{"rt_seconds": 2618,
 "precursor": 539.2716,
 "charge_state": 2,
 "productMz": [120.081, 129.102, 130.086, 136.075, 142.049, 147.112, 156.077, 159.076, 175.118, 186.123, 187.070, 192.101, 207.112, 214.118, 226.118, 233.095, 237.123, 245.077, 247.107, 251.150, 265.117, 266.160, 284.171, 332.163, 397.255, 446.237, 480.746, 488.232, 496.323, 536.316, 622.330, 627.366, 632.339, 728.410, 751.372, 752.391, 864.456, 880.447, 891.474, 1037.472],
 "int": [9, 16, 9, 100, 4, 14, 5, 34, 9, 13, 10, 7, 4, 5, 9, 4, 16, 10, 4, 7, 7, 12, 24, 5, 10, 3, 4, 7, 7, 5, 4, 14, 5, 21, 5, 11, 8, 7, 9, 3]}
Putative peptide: N[Deamidated]AYTMVLHK
Match probability: 98%
Elemental formula: C48H76N12O14S; Precursor mass error: -3.5 ppm; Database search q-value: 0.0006
Ions assigned: 129.102 is y1-H2O, 130.086 is y1-NH3, 136.075 is Imm-Y, 147.112 is y1, 159.076 is a2, 187.070 is b2, 233.095 is int TM, 237.123 is int YT-CO, 247.107 is int YT-H2O, 251.150 is int LH, 265.117 is int YT, 266.160 is y2-H2O, 284.171 is y2, 332.163 is int TMV, 397.255 is y3, 446.237 is y7++, 496.323 is y4, 627.366 is y5, 728.410 is y6, 891.474 is y7

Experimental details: The sample was taken from Mus musculus. Conditions of this sample: material: male germ cells; fraction: fraction 3. Proteolysis was carried out with trypsin. Which instrument and fragmentation? Q Exactive HF and HCD.